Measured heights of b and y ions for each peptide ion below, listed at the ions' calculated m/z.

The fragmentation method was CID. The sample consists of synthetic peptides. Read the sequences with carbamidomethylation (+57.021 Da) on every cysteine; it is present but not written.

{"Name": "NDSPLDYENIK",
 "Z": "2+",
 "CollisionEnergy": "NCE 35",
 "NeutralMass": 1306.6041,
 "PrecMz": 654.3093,
 "peak_mz": [230.077,260.197,317.109,333.676,374.240,391.190,414.162,447.732,496.258,503.282,527.246,539.774,597.288,642.273,666.346,781.373,805.336,894.457,934.379,991.509,1048.422,1078.542,1161.506,1193.568],
 "i": [20.9,0.9,12.0,0.1,3.9,0.1,0.8,0.5,17.9,9.9,4.1,25.4,3.8,7.9,20.0,16.1,4.2,4.3,2.8,100.0,2.1,27.0,5.3,0.3],
 "assignment": ["b2","y2","b3","y5(2+)","y3","y6(2+)","b4","y7(2+)","y8(2+)","y4","b5","y9(2+)","y10(2+)","b6","y5","y6","b7","y7","b8","y8","b9","y9","b10","y10"]}

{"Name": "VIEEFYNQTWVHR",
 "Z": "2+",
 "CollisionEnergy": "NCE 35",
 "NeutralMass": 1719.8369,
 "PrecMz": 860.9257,
 "peak_mz": [312.178,342.202,411.246,471.245,552.273,597.326,618.313,625.807,690.328,698.373,754.849,773.870,781.377,811.392,826.432,895.420,940.475,1023.478,1103.538,1124.526,1250.607,1310.605,1379.649,1409.674,1508.692,1546.733,1621.776],
 "i": [29.2,3.2,40.6,12.0,3.2,58.8,11.6,16.9,33.3,58.8,77.3,0.9,13.0,19.5,36.4,6.5,91.4,14.5,100.0,15.9,51.7,12.2,21.5,12.5,23.4,37.5,0.2],
 "assignment": ["y2","b3","y3","b4","y8(2+)","y4","b5","y9(2+)","y10(2+)","y5","y11(2+)","b12(2+)","b6","y12(2+)","y6","b7","y7","b8","y8","b9","y9","b10","y10","b11","y11","b12","y12"]}

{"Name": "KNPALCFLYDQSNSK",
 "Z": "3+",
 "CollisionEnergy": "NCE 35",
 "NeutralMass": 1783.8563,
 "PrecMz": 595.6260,
 "peak_mz": [206.121,218.114,234.145,243.145,262.663,282.143,339.656,340.198,342.679,348.188,411.235,416.213,421.188,435.220,472.755,477.730,524.319,551.264,554.286,563.278,611.800,631.280,675.829,678.305,684.350,687.822,719.345,723.340,771.867,819.883,828.888,831.418,841.369,944.502,954.453,1101.521,1107.566,1222.593],
 "i": [0.1,0.2,3.7,1.2,1.0,0.6,1.9,0.7,6.1,10.1,4.0,21.9,37.0,19.1,52.6,19.4,11.6,14.1,62.0,25.8,12.9,10.0,28.9,59.2,16.3,5.7,21.6,0.8,5.2,17.6,4.0,36.1,100.0,24.9,11.1,4.6,2.9,1.5],
 "assignment": ["b4(2+)","y4(2+)","y2","b2","b5(2+)","y5(2+)","y6(2+)","b3","b6(2+)","y3","b4","b7(2+)","y7(2+)","y4","b8(2+)","y8(2+)","b5","y9(2+)","b9(2+)","y5","b10(2+)","y10(2+)","b11(2+)","y6","b6","y11(2+)","b12(2+)","y12(2+)","y13(2+)","b14(2+)","y14(2+)","b7","y7","b8","y8","y9","b9","b10"]}

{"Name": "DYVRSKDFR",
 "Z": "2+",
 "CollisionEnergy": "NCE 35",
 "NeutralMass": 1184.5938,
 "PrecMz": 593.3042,
 "peak_mz": [175.119,279.098,283.158,311.153,322.187,375.201,378.166,437.214,454.259,506.248,534.267,535.791,565.309,621.299,652.341,749.394,808.442,864.421,907.511,1011.489,1070.574],
 "i": [4.5,1.3,1.0,0.7,88.8,1.7,1.5,2.6,1.7,3.6,6.3,36.0,12.1,2.9,3.7,12.7,1.3,100.0,0.7,4.0,0.1],
 "assignment": ["y1","b2","y4(2+)","b5(2+)","y2","b6(2+)","b3","y3","y7(2+)","b8(2+)","b4","y8(2+)","y4","b5","y5","b6","y6","b7","y7","b8","y8"]}

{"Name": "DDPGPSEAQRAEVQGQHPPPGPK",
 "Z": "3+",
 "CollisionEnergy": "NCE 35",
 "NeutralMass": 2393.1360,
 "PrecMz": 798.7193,
 "peak_mz": [231.061,244.166,301.187,328.114,365.206,385.135,398.240,429.235,457.746,482.188,495.293,521.775,527.233,562.752,569.220,571.309,592.345,627.273,635.831,671.349,676.807,698.263,729.404,740.837,749.400,769.300,769.348,813.429,833.377,848.948,857.463,897.358,901.906,913.469,914.484,950.433,1005.511,1042.543,1053.460,1075.996,1082.548,1124.497,1124.522,1140.062,1141.611,1253.539,1270.654,1341.691,1352.608,1480.666,1497.792,1665.746],
 "i": [0.1,0.2,1.0,0.9,4.3,2.6,8.2,0.8,5.2,0.6,8.5,6.0,1.2,1.7,1.8,16.5,100.0,3.9,2.4,52.8,4.9,2.8,13.5,10.2,5.2,2.2,2.2,5.2,2.4,10.1,3.3,1.2,60.1,6.7,16.5,2.3,35.7,4.2,1.5,8.0,21.4,1.6,1.6,0.3,3.6,6.3,0.7,0.7,2.8,1.3,0.2,2.7],
 "assignment": ["b2","y2","y3","b3","y7(2+)","b4","y4","y8(2+)","y9(2+)","b5","y5","y10(2+)","b10(2+)","b11(2+)","b6","y11(2+)","y6","b12(2+)","y12(2+)","y13(2+)","b13(2+)","b7","y7","b14(2+)","y14(2+)","b8","b15(2+)","y15(2+)","b16(2+)","y16(2+)","y8","b9","b17(2+)","y17(2+)","y9","b18(2+)","y19(2+)","y10","b10","b21(2+)","y21(2+)","b11","b22(2+)","y22(2+)","y11","b12","y12","y13","b13","b14","y14","b16"]}

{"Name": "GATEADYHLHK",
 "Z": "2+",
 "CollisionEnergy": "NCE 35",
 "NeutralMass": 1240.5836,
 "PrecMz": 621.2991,
 "peak_mz": [230.114,284.172,349.193,359.156,397.256,423.175,430.193,442.225,479.717,506.746,534.315,545.220,548.246,557.270,592.788,697.378,708.284,812.405,845.342,883.442,958.427,1012.485,1095.485,1113.532],
 "i": [4.3,17.0,0.3,4.1,17.2,0.2,5.7,3.4,0.2,13.1,32.7,15.4,56.1,100.0,7.1,46.7,7.2,49.8,27.3,59.0,50.9,15.4,49.0,15.8],
 "assignment": ["b3","y2","y5(2+)","b4","y3","b8(2+)","b5","y7(2+)","b9(2+)","y8(2+)","y4","b6","b10(2+)","y9(2+)","y10(2+)","y5","b7","y6","b8","y7","b9","y8","b10","y9"]}

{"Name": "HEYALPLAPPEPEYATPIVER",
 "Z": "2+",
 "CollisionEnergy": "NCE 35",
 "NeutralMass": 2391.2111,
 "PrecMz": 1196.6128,
 "peak_mz": [403.230,430.172,501.209,516.314,545.290,613.367,614.293,711.346,714.414,749.383,785.452,824.430,841.443,889.970,890.433,895.467,938.959,946.512,948.515,982.030,992.520,995.501,1063.562,1077.557,1089.573,1128.083,1174.610,1218.615,1303.653,1400.706,1444.711,1497.758,1568.796,1607.774,1678.811,1681.880,1778.932,1779.859,1876.912,1892.016,1963.053,1989.996],
 "i": [0.1,1.1,2.8,0.4,0.1,1.9,19.3,2.6,1.7,3.7,0.6,5.7,0.2,2.8,2.8,60.8,0.3,1.0,2.0,0.2,1.3,0.1,0.5,0.1,3.3,0.1,8.2,1.9,1.6,4.6,0.9,100.0,8.1,0.7,1.9,1.2,41.4,29.0,0.1,1.9,1.3,0.4],
 "assignment": ["y3","b3","b4","y4","b10(2+)","y5","b5","b6","y6","y13(2+)","y7","b7","y15(2+)","y16(2+)","b16(2+)","b8","b17(2+)","y17(2+)","y8","y18(2+)","b9","b18(2+)","y19(2+)","y9","b10","y20(2+)","y10","b11","y11","y12","b13","y13","y14","b14","b15","y15","y16","b16","b17","y17","y18","b18"]}

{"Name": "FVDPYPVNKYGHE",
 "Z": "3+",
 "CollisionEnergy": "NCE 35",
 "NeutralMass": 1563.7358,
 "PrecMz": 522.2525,
 "peak_mz": [148.060,247.144,253.106,285.119,317.153,342.141,362.171,374.175,459.224,472.235,505.204,553.767,602.293,612.308,622.287,633.299,640.819,659.807,709.341,709.349,719.340,747.342,818.408,846.410,932.451,943.463,1106.526,1280.631],
 "i": [0.1,8.1,0.1,0.1,0.1,0.1,5.8,0.2,0.1,1.6,0.7,1.2,20.0,0.1,0.4,0.1,0.1,100.0,4.7,4.7,0.2,0.7,0.2,0.2,0.1,1.7,0.1,0.1],
 "assignment": ["y1","b2","y4(2+)","y2","y5(2+)","y3","b3","y6(2+)","b4","y8(2+)","y4","y9(2+)","y10(2+)","b10(2+)","b5","y5","b11(2+)","y11(2+)","y12(2+)","b12(2+)","b6","y6","b7","y7","b8","y8","y9","b11"]}

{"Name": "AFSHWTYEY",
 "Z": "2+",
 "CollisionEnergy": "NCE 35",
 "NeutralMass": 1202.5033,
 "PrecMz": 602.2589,
 "peak_mz": [182.081,219.113,306.145,311.124,443.204,447.201,474.187,493.206,511.722,566.740,575.235,629.283,730.331,761.314,893.394,898.373,985.405,1022.437],
 "i": [19.3,1.0,0.1,10.3,2.6,2.1,9.4,0.3,53.3,0.9,2.4,3.8,16.7,3.0,43.3,0.6,4.2,100.0],
 "assignment": ["y1","b2","b3","y2","b4","b7(2+)","y3","y7(2+)","b8(2+)","y8(2+)","y4","b5","b6","y5","b7","y6","y7","b8"]}

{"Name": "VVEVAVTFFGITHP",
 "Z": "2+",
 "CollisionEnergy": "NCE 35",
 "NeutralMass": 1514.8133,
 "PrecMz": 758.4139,
 "peak_mz": [253.130,328.187,354.177,427.255,467.261,498.292,524.283,545.290,597.361,659.346,671.351,698.408,700.882,708.880,818.420,845.477,919.467,992.545,1018.536,1049.567,1089.573,1162.651,1188.641,1263.698,1400.757],
 "i": [7.9,0.8,2.7,2.2,19.8,11.6,16.8,2.4,13.8,5.8,26.3,23.0,100.0,14.7,18.5,10.8,23.8,17.7,11.8,23.7,6.2,13.6,3.2,15.1,53.6],
 "assignment": ["y2","b3","y3","b4","y4","b5","y5","y10(2+)","b6","y12(2+)","y6","b7","b13(2+)","y13(2+)","y7","b8","y8","b9","y9","b10","y10","b11","y11","b12","b13"]}

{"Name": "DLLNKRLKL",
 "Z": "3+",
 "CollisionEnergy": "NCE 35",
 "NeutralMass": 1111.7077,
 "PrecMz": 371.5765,
 "peak_mz": [130.602,132.102,187.144,229.118,260.197,265.195,292.674,342.202,370.724,373.281,386.264,427.266,442.806,491.314,499.348,529.382,584.340,657.477,740.441,771.520,853.525,884.604],
 "i": [0.1,1.3,0.1,4.1,0.5,0.4,0.3,0.6,0.1,0.1,9.9,0.6,100.0,10.2,8.1,0.8,0.1,0.8,0.1,0.3,0.1,0.1],
 "assignment": ["y2(2+)","y1","y3(2+)","b2","y2","y4(2+)","b5(2+)","b3","b6(2+)","y3","y6(2+)","b7(2+)","y7(2+)","b8(2+)","y8(2+)","y4","b5","y5","b6","y6","b7","y7"]}

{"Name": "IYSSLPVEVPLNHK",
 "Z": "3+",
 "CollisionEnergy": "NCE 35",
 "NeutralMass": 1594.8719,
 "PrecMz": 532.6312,
 "peak_mz": [199.611,256.153,277.155,284.172,304.679,354.214,364.187,398.215,418.735,451.219,468.269,511.299,516.795,564.303,573.338,608.352,616.854,660.370,661.356,707.420,725.390,741.901,760.424,836.462,889.467,935.531,988.535,1032.584,1085.588,1198.672],
 "i": [0.2,0.1,18.6,0.3,4.8,4.5,2.0,0.5,1.0,0.3,0.2,0.9,12.9,1.5,3.8,12.1,9.4,100.0,90.3,1.5,0.4,23.3,0.5,1.4,2.0,0.2,0.1,1.2,0.1,0.1],
 "assignment": ["y3(2+)","y4(2+)","b2","y2","y5(2+)","y6(2+)","b3","y3","y7(2+)","b4","y8(2+)","y4","y9(2+)","b5","y10(2+)","y5","y11(2+)","y12(2+)","b6","y6","b13(2+)","y13(2+)","b7","y7","b8","y8","b9","y9","b10","b11"]}

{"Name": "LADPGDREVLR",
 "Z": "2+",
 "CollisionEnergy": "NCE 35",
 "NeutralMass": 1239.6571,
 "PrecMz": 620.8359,
 "peak_mz": [175.119,185.128,288.203,300.155,336.711,363.182,387.271,394.225,397.208,454.230,471.262,516.314,528.775,564.294,569.257,672.415,725.358,787.442,854.400,941.516,953.469,1056.543,1066.553],
 "i": [0.1,0.1,0.4,0.3,4.0,0.2,0.9,0.2,0.1,0.3,100.0,0.8,0.6,0.3,0.9,1.5,0.1,0.1,0.6,0.1,0.2,0.1,1.1],
 "assignment": ["y1","b2","y2","b3","y5(2+)","b7(2+)","y3","y6(2+)","b4","b5","y8(2+)","y4","y9(2+)","y10(2+)","b6","y5","b7","y6","b8","y8","b9","y9","b10"]}